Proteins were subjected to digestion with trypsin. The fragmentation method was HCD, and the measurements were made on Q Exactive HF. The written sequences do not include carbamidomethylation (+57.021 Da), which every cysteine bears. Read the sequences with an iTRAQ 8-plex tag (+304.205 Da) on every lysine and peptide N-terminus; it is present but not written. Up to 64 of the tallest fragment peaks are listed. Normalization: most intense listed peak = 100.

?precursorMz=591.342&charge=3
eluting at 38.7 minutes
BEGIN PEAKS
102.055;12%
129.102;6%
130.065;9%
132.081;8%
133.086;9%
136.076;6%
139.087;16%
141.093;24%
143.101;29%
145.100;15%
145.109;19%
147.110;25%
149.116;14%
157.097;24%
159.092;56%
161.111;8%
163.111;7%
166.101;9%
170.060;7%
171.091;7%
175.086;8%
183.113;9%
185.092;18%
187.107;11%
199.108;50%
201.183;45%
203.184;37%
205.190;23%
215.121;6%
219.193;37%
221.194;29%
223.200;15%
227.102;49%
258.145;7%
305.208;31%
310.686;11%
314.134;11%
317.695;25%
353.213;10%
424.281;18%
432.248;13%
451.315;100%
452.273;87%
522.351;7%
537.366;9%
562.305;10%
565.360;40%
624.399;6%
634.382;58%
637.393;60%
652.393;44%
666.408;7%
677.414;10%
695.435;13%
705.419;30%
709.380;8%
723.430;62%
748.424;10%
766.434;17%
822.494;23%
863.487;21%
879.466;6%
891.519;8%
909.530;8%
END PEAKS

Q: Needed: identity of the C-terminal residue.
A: K, that is, lysine.

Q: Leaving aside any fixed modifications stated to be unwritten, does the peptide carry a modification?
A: The answer is no.

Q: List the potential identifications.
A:
#1 FLSAVSPEWK | confident, 99%

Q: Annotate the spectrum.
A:
| m/z | ion |
|---|---|
| 451.315 | y1 |
| 452.273 | b1 |
| 723.430 | b4 |
| 637.393 | y2 |
| 634.382 | b3-18 |
| 159.092 | immonium W |
| 199.108 | PE-28 internal |
| 227.102 | PE internal |
| 652.393 | b3 |
| 565.360 | b2 |
| 305.208 | cleaved tag |
| 705.419 | b4-18 |
| 157.097 | SP-28 internal |
| 822.494 | b5 |
| 863.487 | y4 |
| 424.281 | a1 |
| 185.092 | SP internal |
| 766.434 | y3 |
| 432.248 | y4(2+) |
| 695.435 | a4 |
| 102.055 | immonium E |
| 187.107 | VS internal |
| 310.686 | y2-17(2+) |
| 314.134 | SPE internal |
| 748.424 | y3-18 |
| 537.366 | a2 |
| 891.519 | b6-18 |
| 909.530 | b6 |
| 258.145 | SAV internal |
| 624.399 | a3 |

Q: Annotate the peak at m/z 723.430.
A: m/z 723.430 = b4; the first 4 residues (FLSA), charge 1+.

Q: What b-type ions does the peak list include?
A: b1, b2, b3, b4, b5 and b6.

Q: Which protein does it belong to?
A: Phosphate-binding protein (pstS, B0JWI0), residues 197 to 206.

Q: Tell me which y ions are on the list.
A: y1, y2, y3 and y4.